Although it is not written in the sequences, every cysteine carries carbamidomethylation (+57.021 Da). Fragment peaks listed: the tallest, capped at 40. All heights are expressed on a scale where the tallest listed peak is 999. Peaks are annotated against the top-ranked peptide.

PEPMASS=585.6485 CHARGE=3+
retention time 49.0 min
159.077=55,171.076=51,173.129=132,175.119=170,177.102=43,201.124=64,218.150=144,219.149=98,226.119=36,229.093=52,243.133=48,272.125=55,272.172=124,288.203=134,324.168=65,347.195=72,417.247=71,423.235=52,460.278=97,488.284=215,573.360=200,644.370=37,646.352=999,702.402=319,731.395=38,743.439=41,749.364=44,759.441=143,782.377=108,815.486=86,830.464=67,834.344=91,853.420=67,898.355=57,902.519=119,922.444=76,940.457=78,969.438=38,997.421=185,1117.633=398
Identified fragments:
y2-NH3+	201.124
y2+	218.150
b3+	324.168
y3+	347.195
b4+	423.235
y4+	460.278
y5+	573.360
y6+	702.402
b9+	782.377
y7+	815.486
b10+	853.420
y8+	902.519
b11-H2O+	922.444
b11+	940.457
Proposed peptide: VSHVSTGGGASLELLEGK[Methyl] (confidence 0.80); else VSHVSTGGGASLELLE[Methyl]GK (confidence 0.05)

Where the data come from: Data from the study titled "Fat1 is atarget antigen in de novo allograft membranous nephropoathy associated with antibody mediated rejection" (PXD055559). The specimen is from Homo sapiens. The study searched for the target antigen of PLA2R-negative de novo membranous nephropathy in kidney allografts by laser microdissection of glomeruli and mass spectrometry. Glomeruli from de novo membranous nephropathy cases with concurrent antibody-mediated rejection were analysed. For digestion, trypsin was used. The mass spectrometer was Q Exactive.